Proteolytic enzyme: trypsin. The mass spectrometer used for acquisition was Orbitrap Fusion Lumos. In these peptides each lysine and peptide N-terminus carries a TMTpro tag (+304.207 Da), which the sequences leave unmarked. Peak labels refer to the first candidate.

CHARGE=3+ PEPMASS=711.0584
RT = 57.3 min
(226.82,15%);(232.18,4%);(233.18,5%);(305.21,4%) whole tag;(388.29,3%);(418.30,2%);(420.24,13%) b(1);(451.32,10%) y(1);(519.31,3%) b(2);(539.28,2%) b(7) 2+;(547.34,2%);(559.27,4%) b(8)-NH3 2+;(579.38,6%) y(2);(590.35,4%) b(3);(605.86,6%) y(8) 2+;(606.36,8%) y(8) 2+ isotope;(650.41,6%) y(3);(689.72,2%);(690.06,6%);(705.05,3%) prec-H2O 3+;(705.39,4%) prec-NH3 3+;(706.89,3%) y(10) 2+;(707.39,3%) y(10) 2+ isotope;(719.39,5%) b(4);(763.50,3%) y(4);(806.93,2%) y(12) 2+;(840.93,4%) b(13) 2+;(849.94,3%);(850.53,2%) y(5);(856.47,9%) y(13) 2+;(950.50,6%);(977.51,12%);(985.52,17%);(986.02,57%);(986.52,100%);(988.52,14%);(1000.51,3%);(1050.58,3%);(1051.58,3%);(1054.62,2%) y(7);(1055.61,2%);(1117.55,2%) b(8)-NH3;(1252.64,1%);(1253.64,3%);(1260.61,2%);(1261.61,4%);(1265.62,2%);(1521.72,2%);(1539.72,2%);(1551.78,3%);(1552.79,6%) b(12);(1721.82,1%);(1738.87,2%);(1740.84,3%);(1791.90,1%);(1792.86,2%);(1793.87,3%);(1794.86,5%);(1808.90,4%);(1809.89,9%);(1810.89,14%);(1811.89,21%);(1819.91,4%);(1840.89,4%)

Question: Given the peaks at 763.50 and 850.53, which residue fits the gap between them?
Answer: The distance between the peaks is 87.03, which fits the residue mass of serine (S), 87.03.

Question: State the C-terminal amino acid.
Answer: K, that is, lysine.

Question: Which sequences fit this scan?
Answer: DVAESDRGFSLAQK, firm